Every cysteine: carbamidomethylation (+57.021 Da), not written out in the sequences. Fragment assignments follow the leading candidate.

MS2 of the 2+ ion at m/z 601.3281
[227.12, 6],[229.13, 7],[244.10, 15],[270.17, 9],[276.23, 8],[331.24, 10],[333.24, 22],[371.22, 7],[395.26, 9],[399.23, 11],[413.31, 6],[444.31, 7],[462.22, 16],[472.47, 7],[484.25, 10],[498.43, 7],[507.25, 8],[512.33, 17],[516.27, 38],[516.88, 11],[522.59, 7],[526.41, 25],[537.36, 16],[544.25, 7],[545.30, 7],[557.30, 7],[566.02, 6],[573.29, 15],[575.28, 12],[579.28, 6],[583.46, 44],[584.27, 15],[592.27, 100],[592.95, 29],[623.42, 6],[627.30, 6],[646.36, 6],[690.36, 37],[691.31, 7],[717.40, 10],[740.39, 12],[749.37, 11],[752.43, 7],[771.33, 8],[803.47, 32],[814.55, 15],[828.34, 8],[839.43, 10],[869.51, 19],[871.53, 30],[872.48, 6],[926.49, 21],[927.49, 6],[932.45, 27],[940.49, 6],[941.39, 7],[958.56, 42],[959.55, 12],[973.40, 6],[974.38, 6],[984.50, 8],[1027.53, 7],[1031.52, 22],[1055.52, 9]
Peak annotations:
592.27 → precursor-18^2+
516.27 → y9^2+
690.36 → y6
803.47 → y7
932.45 → y8
1031.52 → y9
333.24 → y3
926.49 → b9
869.51 → b8
512.33 → b5
462.22 → y4
740.39 → b7
575.28 → y5
399.23 → b4
270.17 → b3
276.23 → y2
371.22 → a4
444.31 → y4-18
1027.53 → b10
557.30 → y5-18
691.31 → y6 M+1
927.49 → b9 M+1
627.30 → b6
Assignment: AVVELDLEGTR [confident, 99%]
Modified residues: none
Chemical formula: C51H88N14O19
Monoisotopic mass: 1200.6350 Da
Precursor error: +5.5 ppm
Backbone bonds with an ion: 9 of 10
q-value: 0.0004
Observed mass: 1200.642 Da
Order not fixed by the main ion series: A1-V2

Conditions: Experimental condition: run type: standard; material: synthetic tryptic peptide pool. Fragmentation: CID; instrument: Orbitrap Fusion ETD. MS2 resolution: low (0.5 m/z tolerance). Material: synthetic peptides.